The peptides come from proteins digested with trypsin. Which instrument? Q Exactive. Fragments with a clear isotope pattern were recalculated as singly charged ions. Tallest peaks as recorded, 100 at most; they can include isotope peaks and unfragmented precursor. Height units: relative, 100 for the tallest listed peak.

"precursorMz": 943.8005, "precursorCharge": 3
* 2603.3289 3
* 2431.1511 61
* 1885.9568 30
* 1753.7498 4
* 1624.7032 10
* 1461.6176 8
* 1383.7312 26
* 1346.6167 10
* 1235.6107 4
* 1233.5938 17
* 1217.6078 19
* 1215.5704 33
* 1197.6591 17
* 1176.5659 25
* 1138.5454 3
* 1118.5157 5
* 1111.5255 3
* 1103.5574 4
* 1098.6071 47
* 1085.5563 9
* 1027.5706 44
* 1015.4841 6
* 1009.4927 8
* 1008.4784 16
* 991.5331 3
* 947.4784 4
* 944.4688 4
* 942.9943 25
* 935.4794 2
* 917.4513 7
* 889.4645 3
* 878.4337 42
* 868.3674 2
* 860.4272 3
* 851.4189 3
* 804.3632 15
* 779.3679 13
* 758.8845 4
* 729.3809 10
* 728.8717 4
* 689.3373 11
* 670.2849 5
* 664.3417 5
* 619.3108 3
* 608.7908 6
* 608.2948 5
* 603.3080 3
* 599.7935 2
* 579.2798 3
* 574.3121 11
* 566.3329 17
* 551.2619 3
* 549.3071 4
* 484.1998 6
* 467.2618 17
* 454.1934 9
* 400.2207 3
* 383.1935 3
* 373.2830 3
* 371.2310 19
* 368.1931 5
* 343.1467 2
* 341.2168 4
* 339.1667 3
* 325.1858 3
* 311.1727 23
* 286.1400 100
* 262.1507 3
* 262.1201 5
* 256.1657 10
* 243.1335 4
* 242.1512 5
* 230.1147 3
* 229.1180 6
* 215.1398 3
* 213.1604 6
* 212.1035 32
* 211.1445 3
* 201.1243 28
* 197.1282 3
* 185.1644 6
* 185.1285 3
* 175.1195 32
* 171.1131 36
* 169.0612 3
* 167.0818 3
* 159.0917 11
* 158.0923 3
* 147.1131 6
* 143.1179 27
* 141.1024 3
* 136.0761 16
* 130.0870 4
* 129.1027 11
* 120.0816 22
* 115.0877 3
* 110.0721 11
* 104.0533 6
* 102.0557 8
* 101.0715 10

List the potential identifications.
GLDIPNVGVVIQYDMPSNIDDYVHR
Certainty: almost certain

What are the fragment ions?
y1+ 175.1195; y4+ 574.3121; y5+ 689.3373; y6+ 804.3632; y7+ 917.4513; y9+ 1118.5157; y10+ 1215.5704; y10++ 608.2948; y11+ 1346.6167; y12+ 1461.6176; y13+ 1624.7032; y21+ 2431.1511; b2+ 171.1131; b3+ 286.1400; y1-NH3+ 158.0923; y9-NH3++ 551.2619; y14-NH3++ 868.3674; a2+ 143.1179; int(VGV) 256.1657; int(PNV) 311.1727; int(IPN) 325.1858; int(VIQ) 341.2168; int(PNVG) 368.1931; int(PNVGV) 467.2618; int(PNVGVV) 566.3329; Q immonium 101.0715; M immonium 104.0533; H immonium 110.0721; Y immonium 136.0761; y10++ M+1 608.7908

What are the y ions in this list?
y1, y4, y5, y6, y7, y9, y10, y11, y12, y13 and y21.

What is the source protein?
Probable eukaryotic initiation factor 4A (Tb10.61.2130, Q388E8), residues 475 to 499.

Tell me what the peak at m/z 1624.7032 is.
The signal at m/z 1624.7032 corresponds to y13+, namely the last 13 residues (YDMPSNIDDYVHR), charge 1+.

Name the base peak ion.
Peak m/z 286.1400 -> b3+: the first 3 residues (GLD), charge 1+.